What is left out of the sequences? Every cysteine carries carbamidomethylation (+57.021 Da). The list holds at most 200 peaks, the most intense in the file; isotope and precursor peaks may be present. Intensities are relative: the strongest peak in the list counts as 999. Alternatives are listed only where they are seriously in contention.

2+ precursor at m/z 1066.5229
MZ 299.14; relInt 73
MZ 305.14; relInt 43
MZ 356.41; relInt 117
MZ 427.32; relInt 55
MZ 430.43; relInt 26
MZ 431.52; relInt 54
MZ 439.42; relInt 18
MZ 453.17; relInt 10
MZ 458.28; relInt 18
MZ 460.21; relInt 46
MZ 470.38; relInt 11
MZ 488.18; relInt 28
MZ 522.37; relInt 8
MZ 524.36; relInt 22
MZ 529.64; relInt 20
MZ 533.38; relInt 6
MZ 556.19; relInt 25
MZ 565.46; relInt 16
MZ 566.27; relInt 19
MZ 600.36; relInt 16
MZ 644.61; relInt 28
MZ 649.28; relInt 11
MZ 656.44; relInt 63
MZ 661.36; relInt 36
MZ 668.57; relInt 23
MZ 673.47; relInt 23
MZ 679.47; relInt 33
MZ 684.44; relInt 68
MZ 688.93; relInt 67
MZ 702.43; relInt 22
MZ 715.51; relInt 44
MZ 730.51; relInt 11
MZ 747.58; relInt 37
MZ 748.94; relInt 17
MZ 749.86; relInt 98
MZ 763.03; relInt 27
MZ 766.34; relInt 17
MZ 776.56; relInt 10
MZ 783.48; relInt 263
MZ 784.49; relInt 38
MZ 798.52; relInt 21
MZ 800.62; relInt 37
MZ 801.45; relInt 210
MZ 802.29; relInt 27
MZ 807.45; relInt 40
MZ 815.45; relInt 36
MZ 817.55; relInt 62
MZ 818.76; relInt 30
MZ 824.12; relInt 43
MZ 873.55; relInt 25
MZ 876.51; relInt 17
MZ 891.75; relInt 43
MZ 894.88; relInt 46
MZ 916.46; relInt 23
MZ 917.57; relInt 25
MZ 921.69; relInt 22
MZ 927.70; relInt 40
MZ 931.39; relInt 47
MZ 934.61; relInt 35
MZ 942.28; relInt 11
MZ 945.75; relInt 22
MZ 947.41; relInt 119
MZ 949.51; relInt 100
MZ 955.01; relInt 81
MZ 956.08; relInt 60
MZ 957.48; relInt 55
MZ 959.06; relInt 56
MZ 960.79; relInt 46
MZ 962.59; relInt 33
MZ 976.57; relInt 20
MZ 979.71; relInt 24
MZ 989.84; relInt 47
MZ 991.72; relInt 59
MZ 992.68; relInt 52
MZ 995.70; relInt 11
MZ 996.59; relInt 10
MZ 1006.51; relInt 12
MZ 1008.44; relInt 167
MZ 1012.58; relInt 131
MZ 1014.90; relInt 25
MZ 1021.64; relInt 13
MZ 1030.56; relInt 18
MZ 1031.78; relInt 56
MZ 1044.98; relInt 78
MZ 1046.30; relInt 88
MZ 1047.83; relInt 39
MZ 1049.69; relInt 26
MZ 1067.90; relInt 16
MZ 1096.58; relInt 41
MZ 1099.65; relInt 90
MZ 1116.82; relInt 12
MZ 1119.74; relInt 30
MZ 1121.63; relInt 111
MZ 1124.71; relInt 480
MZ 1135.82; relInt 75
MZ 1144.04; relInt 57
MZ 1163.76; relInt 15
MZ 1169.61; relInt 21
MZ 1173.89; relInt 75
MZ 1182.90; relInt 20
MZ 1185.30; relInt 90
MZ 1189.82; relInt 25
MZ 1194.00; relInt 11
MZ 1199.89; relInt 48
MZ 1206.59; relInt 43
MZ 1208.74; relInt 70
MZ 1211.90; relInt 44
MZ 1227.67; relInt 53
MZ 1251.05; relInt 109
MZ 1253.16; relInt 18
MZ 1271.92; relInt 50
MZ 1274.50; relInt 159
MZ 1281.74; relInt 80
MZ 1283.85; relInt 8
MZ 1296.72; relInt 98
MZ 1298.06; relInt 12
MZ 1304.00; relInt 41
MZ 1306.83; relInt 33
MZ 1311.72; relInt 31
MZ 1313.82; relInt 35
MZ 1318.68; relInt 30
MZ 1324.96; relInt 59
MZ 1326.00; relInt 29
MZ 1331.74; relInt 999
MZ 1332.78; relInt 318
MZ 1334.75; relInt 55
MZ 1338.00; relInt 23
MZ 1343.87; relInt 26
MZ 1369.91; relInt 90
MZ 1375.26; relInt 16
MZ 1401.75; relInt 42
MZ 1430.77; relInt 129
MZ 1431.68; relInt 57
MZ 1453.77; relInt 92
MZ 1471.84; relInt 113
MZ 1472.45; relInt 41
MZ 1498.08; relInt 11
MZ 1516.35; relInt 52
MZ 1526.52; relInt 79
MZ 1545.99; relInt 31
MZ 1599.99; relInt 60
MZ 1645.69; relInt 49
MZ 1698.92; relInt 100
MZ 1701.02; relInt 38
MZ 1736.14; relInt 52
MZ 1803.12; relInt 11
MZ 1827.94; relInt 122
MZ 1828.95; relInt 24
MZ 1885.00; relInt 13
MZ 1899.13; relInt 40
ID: TLDQEDVPLLSLFQVEGDN
Reliability: 99%
Modified residues: none
Theoretical neutral mass: 2131.0321 Da
Mass error: -0.4 ppm
Explained intensity: 42%
Bonds covered: 10 of 18
Taxon: Acanthamoeba castellanii
Order not fixed by the main ion series: T1-Q4, E5-D6, P8-L9, S11-F13, D18-N19
Explained peaks: 305.14 -> y3 | 661.36 -> y6 | 1008.44 -> y9 | 1121.63 -> y10 | 1331.74 -> y12 | 1430.77 -> y13 | 458.28 -> b4 | 702.43 -> b6 | 801.45 -> b7 | 1124.71 -> b10 | 1471.84 -> b13 | 1599.99 -> b14 | 1698.92 -> b15 | 1827.94 -> b16 | 1885.00 -> b17 | 1313.82 -> y12-H2O | 684.44 -> b6-H2O | 783.48 -> b7-H2O | 1306.83 -> b12-H2O | 1453.77 -> b13-H2O | 1296.72 -> a12 | 802.29 -> b7 isotope | 1332.78 -> y12 isotope | 1431.68 -> y13 isotope | 1828.95 -> b16 isotope

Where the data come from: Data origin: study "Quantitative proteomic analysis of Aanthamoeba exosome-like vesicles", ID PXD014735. Source organism: Acanthamoeba castellanii. Sample details: strain: ATCC 30010; material: extracellular vesicles from culture supernatant; medium: PYG medium (proteose peptone yeast extract glucose); extract: exosome-like vesicle protein, trypsin digest, desalted. The digesting enzyme was trypsin. Instrument and fragmentation method: LTQ Orbitrap, CID. Fragment masses are of low resolution, good to about 0.5 m/z.